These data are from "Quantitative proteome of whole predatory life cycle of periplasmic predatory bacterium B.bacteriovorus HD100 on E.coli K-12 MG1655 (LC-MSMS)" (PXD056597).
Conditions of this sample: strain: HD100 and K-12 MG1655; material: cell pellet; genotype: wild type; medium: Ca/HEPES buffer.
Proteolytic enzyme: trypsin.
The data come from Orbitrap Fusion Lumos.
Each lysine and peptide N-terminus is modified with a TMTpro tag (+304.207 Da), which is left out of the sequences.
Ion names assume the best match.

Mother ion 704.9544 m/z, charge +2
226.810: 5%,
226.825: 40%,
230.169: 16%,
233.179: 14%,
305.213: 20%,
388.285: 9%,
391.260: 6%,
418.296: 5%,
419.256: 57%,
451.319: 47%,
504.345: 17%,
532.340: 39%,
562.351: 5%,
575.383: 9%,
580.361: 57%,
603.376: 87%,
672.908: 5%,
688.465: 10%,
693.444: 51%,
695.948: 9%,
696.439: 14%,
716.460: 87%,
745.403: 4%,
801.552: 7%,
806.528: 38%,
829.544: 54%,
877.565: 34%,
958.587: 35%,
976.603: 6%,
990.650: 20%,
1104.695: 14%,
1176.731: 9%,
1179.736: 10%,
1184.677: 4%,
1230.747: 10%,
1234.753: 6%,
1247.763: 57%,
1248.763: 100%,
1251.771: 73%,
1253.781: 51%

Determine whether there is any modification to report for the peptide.
None.

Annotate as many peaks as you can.
305.213 cleaved tag, 391.260 a1, 419.256 b1, 451.319 y1, 504.345 a2, 532.340 b2, 562.351 y2-H2O, 575.383 a3, 580.361 y2, 603.376 b3, 688.465 a4, 693.444 y3, 695.948 precursor-H2O++, 696.439 precursor-NH3++, 716.460 b4, 801.552 a5, 806.528 y4, 829.544 b5, 877.565 y5, 958.587 b6, 990.650 y6

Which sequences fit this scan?
NLALIEK
P(correct): 99%
Runners-up: none